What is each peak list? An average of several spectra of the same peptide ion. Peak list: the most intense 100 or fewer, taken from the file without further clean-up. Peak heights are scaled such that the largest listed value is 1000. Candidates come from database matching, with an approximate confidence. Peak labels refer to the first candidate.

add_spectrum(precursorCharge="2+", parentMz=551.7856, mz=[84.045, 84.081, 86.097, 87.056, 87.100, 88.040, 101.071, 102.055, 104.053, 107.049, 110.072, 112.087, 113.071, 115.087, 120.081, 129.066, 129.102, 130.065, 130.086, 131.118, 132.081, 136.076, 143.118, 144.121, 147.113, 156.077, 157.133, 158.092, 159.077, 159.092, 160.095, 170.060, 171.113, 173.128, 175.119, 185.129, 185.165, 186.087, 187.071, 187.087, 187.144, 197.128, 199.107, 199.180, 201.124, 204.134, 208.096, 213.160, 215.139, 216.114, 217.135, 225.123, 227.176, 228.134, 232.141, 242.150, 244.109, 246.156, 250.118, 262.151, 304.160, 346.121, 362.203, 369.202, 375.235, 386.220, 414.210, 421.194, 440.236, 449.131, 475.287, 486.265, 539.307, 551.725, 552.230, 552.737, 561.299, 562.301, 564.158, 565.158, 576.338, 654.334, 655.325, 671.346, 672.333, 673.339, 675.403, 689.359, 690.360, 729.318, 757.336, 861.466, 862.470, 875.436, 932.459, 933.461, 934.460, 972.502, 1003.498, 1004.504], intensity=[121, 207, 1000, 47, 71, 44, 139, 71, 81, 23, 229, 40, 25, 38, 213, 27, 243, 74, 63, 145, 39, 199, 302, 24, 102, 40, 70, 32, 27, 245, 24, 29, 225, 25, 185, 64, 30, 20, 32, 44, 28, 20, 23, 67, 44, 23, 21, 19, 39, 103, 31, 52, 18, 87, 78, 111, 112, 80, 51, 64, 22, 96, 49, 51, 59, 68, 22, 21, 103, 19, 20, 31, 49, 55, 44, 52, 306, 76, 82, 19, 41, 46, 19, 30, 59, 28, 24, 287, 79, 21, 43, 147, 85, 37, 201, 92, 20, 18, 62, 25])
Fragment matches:
* 86.097 = Imm-L/I
* 561.299 = y5
* 143.118 = a2
* 689.359 = y6
* 159.092 = Imm-W
* 171.113 = b2
* 932.459 = y8
* 175.119 = y1
* 101.071 = Imm-Q
* 84.045 = Imm-E-H2O
* 244.109 = internal GW
* 216.114 = internal GW-CO
* 933.461 = y8 iso1
* 228.134 = b3
* 690.360 = y6 iso1
* 562.301 = y5 iso1
* 87.100 = Imm-L/I iso1
* 102.055 = Imm-E
* 386.220 = a4
* 262.151 = y2
* 1003.498 = y9
* 672.333 = y6-NH3
* 375.235 = y3
* 201.124 = internal IS
* 112.087 = Imm-R-NH3
* 875.436 = y7
* 187.071 = internal GE
* 158.092 = y1-NH3
* 486.265 = y4-H2O
* 671.346 = y6-H2O
* 673.339 = y6-NH3 iso1
* 129.066 = internal AG
* 159.077 = internal GE-CO
* 173.128 = internal IS-CO
* 1004.504 = y9 iso1
* 160.095 = Imm-W iso1
* 144.121 = a2 iso1
* 414.210 = b4
* 934.460 = y8 iso2
* 186.087 = internal QG
Suggested sequence: VAGWQGEISR, 99%
Modifications: none; Molecular formula: C48H75N15O15; Theoretical neutral mass: 1101.5567 Da; Intensity explained: 54%; Bond coverage: 8 of 9; Organism: Escherichia coli; Residues whose order the peaks leave open: G6-E7

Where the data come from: Sampled organism(s): Escherichia coli. Note that fragmentation was by HCD.